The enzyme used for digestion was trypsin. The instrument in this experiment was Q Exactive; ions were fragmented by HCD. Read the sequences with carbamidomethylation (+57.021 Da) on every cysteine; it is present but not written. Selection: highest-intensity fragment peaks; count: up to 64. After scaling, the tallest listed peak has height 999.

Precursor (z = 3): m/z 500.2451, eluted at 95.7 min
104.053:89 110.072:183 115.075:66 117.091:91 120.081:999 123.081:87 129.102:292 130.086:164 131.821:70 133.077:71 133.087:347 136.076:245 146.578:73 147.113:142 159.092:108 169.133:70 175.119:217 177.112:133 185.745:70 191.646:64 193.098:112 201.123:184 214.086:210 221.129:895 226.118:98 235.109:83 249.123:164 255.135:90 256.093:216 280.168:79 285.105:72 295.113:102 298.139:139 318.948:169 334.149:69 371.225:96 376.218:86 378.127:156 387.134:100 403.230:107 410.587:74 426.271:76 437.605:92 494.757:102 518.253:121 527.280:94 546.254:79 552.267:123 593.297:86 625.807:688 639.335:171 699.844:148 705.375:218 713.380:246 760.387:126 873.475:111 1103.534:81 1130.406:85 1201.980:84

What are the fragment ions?
175.119 is y1 | 403.230 is y3 | 518.253 is y4 | 760.387 is y6 | 873.475 is y7 | 494.757 is y8²⁺ | 1103.534 is y9 | 552.267 is y9²⁺ | 625.807 is y10²⁺ | 249.123 is b2 | 221.129 is a2 | 378.127 is int(FDD) | 120.081 is imm F

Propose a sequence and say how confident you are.
TFFDDLNKDLDR
Conf.: 99%

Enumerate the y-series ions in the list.
y1, y3, y4, y6, y7, y8, y9 and y10.

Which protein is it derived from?
ATP-dependent RNA helicase DBP6 (DBP6, P53734), residues 579 to 590.

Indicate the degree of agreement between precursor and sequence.
m/z calculated: 500.2439. Resulting error: +2.3 ppm.

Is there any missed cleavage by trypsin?
1: after K8.